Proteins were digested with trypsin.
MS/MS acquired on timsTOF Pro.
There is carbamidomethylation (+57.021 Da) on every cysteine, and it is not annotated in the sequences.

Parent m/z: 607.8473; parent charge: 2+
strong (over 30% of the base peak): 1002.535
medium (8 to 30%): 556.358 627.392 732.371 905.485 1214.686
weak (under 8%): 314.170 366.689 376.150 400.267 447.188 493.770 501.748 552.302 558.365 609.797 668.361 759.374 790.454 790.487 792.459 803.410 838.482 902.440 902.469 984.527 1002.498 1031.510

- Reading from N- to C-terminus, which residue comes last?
  K = lysine.

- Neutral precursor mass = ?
  Computed: 1213.680 Da. Method: (m/z − 1.00728) × 2.

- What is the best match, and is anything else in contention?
  LVPDYAGVRPK
Chance of being right: 0.99

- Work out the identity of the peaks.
  PDY internal = 376.15, y3 = 400.27, PDYA internal = 447.19, y5 = 556.36, y6 = 627.39, y7 = 790.45, y8 = 905.49, y9-H2O = 984.53, y9 = 1002.54, p = 1214.69

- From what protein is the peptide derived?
  Aminobutyraldehyde dehydrogenase (CCNA_03278, A0A0H3CB81), residues 309 to 319.

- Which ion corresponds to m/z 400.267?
  m/z 400.267, ion y3, the last 3 residues (RPK), charge 1+.

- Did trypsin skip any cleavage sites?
  Missed cleavages: none.

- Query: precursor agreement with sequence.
  Calculated m/z: 607.8482; error: -1.5 ppm.